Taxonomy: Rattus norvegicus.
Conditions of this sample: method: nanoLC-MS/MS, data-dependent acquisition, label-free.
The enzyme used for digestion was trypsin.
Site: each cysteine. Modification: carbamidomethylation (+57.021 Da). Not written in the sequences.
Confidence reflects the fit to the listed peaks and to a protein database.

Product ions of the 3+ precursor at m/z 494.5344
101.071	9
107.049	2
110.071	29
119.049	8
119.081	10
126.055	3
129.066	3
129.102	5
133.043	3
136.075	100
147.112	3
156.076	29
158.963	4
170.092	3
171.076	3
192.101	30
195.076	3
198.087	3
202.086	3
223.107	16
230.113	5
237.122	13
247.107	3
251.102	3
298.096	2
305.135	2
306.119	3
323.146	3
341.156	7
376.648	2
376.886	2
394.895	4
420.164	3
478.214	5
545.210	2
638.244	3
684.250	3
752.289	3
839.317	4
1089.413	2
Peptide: YTQSYSNCHGQH
Confidence in the match: 0.99
Mods: only the fixed ones | Chemical formula: C61H84N20O22S | Theoretical neutral mass: 1480.5790 Da | Error: +1.6 ppm | Share of listed intensity explained: 72% | Backbone bonds with an ion: 7 of 11 | Cleavage: one end was not made by the enzyme | Order taken from the database: Y1-Q3, S4-Y5, G10-Q11
Labelled peaks:
| m/z | ion |
|---|---|
| 101.071 | imm(Q) |
| 110.071 | imm(H) |
| 133.043 | imm(C(cam)) |
| 136.075 | imm(Y) |
| 156.076 | y1 |
| 223.107 | int SY-28 |
| 230.113 | int TQ |
| 237.122 | a2 |
| 247.107 | b2-18 |
| 251.102 | int SY |
| 298.096 | int CH |
| 323.146 | y3-18 |
| 341.156 | y3 |
| 376.648 | y6^2 |
| 420.164 | y7^2 |
| 478.214 | y4 |
| 545.210 | y9^2 |
| 638.244 | y5 |
| 752.289 | y6 |
| 839.317 | y7 |
| 1089.413 | y9 |